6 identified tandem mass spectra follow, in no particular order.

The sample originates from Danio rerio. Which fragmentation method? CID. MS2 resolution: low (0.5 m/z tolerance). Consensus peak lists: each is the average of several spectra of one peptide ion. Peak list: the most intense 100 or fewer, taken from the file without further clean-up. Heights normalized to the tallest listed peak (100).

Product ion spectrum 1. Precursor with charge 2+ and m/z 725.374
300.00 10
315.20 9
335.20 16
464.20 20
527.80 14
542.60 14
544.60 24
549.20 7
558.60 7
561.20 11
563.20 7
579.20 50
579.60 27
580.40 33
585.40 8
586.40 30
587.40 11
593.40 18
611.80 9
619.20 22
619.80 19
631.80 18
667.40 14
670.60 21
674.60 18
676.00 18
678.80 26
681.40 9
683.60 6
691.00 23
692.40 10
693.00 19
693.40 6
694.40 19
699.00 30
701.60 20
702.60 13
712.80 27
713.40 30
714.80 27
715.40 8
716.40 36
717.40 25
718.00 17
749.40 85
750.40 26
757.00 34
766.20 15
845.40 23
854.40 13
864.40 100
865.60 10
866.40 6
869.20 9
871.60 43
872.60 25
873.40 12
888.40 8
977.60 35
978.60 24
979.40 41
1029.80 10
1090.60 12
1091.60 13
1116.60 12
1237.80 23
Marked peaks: y2 335.20, y3 464.20, y4 579.20, y5 692.40, y6 749.40, y7 864.40, y8 977.60, y9 1090.60, y10 1237.80, y11^2 676.00, b5 586.40, b6 701.60, b8 871.60, y4-18 561.20, b6-18 683.60, a5 558.60, precursor-18^2 716.40, b5+i 587.40, y6+i 750.40, y7+i 865.60, b8+i 872.60, y8+i 978.60
Interpretation: VLFILDGLDEC(cam)R, 0.99
Order taken from the database: C11-R12

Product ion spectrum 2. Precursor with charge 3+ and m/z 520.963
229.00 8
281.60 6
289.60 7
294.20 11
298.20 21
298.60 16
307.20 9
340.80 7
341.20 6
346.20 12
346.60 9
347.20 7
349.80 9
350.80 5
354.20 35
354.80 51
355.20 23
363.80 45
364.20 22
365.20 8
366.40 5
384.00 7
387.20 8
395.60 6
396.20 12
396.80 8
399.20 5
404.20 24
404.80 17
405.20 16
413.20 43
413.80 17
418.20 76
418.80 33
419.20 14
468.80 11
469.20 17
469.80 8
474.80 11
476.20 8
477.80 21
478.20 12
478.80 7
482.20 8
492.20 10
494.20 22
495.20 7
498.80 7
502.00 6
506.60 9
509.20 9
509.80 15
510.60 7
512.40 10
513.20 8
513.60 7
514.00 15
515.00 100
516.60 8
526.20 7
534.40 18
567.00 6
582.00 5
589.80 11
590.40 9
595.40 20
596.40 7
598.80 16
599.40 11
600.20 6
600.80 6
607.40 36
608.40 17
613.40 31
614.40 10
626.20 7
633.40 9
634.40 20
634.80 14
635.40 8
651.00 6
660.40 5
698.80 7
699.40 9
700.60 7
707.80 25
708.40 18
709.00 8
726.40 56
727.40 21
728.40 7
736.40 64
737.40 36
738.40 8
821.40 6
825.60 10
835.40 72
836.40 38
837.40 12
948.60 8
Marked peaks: y2 294.20, y4 494.20, y5 607.40, y6 736.40, y7 835.40, y7^2 418.20, y8 948.60, y8^2 474.80, b4 512.40, b5 613.40, b5^2 307.20, b6 726.40, b6^2 363.80, b7 825.60, b7^2 413.20, b8^2 477.80, b9^2 534.40, b10^2 598.80, b11^2 634.40, b12^2 707.80, y4-18 476.20, b5-18 595.40, b6-18^2 354.80, y10^2 or b10-18^2 589.80, precursor-18^3 515.00, y5+i 608.40, b5+i 614.40, b6+i 727.40, y6+i 737.40, y7+i 836.40
Interpretation: RLNQTLVEIEAFK, 0.99
Order taken from the database: R1-Q4

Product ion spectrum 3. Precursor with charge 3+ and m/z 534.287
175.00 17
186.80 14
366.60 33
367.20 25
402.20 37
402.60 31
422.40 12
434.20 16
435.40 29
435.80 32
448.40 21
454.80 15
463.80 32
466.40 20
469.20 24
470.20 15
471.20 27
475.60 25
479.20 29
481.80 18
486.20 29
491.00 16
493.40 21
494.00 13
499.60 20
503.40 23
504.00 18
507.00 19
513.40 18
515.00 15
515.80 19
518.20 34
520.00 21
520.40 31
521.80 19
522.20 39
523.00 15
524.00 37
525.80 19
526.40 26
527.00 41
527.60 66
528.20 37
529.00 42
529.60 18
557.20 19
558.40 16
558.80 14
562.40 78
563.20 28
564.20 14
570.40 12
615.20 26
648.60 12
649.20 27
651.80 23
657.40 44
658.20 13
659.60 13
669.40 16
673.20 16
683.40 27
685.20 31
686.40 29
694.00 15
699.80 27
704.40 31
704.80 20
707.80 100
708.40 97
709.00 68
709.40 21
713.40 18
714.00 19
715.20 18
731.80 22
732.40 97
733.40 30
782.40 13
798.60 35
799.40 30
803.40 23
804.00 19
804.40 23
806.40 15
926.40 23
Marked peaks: y1 175.00, y3 448.40, y4 562.40, y6 732.40, y7 803.40, y7^2 402.20, y13^2 707.80, b5 486.20, b6 557.20, b7 685.20, b8 798.60, b9^2 435.40, b10 926.40, b10^2 463.80, b11^2 520.40, b14^2 714.00, b13^2 or y5-18 657.40, y6+i 733.40
Interpretation: SVIDAAQIAGLNC(cam)LR, 0.99
Order taken from the database: S1-V2, I3-A5, C13-L14

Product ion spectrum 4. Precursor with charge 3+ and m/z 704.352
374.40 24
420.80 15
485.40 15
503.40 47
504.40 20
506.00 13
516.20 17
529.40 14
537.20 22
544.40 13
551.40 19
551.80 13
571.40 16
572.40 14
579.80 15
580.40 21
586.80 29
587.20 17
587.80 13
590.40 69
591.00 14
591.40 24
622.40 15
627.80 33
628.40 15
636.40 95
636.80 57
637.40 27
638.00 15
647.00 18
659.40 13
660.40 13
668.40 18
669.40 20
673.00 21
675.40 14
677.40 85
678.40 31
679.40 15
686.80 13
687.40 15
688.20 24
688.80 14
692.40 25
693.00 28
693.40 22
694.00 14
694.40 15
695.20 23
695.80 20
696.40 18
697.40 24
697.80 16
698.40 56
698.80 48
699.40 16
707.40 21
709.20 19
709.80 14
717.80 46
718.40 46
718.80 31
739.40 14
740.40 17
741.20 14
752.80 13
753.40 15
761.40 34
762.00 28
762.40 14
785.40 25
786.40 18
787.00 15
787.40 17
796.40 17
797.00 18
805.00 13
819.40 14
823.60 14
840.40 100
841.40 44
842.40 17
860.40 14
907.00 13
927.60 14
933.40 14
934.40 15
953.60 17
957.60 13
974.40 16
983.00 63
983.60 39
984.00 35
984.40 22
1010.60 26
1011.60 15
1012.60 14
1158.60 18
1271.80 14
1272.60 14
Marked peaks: y3 374.40, y4 503.40, y5 590.40, y6 677.40, y7 840.40, y8 953.60, y9 1010.60, y9^2 506.00, y12^2 647.00, y14^2 785.40, b7 819.40, b10^2 551.40, b11 1158.60, b12 1271.80, b12^2 636.40, b13^2 717.80, b14^2 761.40, b15^2 805.00, b18^2 983.00, y6-18 659.40, y6-17 660.40, b6-18 687.40, precursor-18^3 698.40, y4+i 504.40, y6+i 678.40, y7+i 841.40, y9+i 1011.60
Interpretation: VVTNQYNNPAGLYSSENIK, 0.99
Order taken from the database: V1-Q5, Y6-N7, N8-A10, N17-I18

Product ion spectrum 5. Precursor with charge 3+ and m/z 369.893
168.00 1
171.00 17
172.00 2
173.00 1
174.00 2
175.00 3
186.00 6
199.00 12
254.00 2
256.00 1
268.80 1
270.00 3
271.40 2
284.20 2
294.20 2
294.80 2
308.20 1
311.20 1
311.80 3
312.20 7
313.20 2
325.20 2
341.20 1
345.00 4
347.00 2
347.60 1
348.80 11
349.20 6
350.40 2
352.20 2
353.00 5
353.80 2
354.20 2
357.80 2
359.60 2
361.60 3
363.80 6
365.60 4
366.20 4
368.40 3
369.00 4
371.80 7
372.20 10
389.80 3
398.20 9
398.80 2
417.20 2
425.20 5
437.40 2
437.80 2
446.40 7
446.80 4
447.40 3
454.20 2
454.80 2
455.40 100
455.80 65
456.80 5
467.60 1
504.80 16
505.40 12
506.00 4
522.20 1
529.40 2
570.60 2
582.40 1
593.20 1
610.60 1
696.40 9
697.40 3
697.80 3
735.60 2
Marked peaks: y1 175.00, y2 312.20, y3 425.20, y6 696.40, y6^2 348.80, y7^2 398.20, y8^2 455.40, y9^2 504.80, b2 199.00, a2 171.00, y6+i 697.40
Interpretation: VVNVSALLHR, 0.99
Order taken from the database: S5-L7

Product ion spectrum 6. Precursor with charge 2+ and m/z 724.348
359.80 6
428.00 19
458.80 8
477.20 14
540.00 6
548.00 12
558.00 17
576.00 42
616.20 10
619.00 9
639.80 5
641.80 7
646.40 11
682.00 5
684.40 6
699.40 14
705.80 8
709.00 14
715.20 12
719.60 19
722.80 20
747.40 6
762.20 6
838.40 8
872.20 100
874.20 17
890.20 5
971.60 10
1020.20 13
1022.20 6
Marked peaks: y4 428.00, y6 646.40, y8 872.20, y11^2 616.20, b5 576.00, b9 1020.20, b4-18 458.80, a5 548.00, b4 or y9-18^2 477.20, b5-18 or y5-17 558.00, precursor-18^2 715.20
Interpretation: SEMEVPEAFGPVR, 0.90
Order taken from the database: S1-E2, M3-V5, P6-E7, A8-F9, G10-R13